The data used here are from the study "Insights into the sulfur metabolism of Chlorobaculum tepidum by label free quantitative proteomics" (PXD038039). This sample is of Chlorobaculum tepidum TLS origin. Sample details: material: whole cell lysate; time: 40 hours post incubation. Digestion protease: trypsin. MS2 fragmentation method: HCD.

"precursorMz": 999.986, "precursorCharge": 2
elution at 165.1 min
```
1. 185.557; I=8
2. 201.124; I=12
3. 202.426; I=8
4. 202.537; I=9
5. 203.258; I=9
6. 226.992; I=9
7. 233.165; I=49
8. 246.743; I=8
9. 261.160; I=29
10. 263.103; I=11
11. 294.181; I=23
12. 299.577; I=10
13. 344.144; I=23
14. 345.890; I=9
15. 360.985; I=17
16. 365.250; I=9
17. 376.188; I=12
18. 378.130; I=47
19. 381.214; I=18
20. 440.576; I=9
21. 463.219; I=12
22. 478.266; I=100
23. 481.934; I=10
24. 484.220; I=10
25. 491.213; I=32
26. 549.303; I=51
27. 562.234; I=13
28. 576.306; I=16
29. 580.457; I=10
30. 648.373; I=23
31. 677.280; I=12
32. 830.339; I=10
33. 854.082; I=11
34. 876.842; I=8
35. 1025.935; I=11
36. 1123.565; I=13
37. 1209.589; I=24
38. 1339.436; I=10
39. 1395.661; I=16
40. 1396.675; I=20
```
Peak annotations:
a_2	233.17
b_2	261.16
int FD	263.10
y_2	294.18
int DDI	344.14
b_3	376.19
int FDD	378.13
y_3	381.21
a_4	463.22
y_4	478.27
b_4	491.21
y_5	549.30
y_6	648.37
y_12	1209.59
y_13	1395.66
y_13 13C	1396.68
Call: LFDDIWSGSQMAVAPSFK
Reliability: 99%
Competing matches: nothing close
Modified residues: none | Elemental formula: C92H135N21O27S | Monoisotopic mass: 1997.9557 Da | Intensity explained: 66% | Backbone bonds with an ion: 10 of 17 | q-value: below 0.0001 | Source protein: Heat shock protein, HSP20 family (CT0644, Q8KEP2) | Residues: 12-29 | Measured neutral mass: 1997.957 Da | Residues whose order the peaks leave open: L1-F2, S7-A12, F17-K18